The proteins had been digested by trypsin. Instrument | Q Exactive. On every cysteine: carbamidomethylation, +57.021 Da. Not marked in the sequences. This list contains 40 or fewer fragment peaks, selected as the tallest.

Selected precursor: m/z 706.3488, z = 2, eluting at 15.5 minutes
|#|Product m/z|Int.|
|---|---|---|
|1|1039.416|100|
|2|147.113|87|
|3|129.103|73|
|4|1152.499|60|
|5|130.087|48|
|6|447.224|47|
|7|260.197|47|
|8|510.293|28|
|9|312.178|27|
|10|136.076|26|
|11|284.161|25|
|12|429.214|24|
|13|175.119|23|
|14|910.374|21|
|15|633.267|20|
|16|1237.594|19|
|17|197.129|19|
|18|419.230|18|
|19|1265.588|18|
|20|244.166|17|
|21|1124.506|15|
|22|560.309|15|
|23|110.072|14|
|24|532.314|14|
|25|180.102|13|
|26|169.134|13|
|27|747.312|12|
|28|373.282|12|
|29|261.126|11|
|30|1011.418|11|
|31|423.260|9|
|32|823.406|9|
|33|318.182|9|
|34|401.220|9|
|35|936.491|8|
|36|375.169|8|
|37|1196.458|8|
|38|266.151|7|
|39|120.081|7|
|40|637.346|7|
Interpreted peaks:
147.11,y_1
260.20,y_2
373.28,y_3
633.27,b_5
747.31,b_7
910.37,b_8
1039.42,b_9
1152.50,b_10
1265.59,b_11
129.10,y_1-H2O
130.09,y_1-NH3
1011.42,a_9
1124.51,a_10
1237.59,a_11
136.08,Imm-Y
Possible sequences:
1. SMREEGGYEIIK - almost certain
Chemical formula: C60H98N16O21S
Calculated monoisotopic mass: 1410.6813 Da
Bonds covered: 6 of 11
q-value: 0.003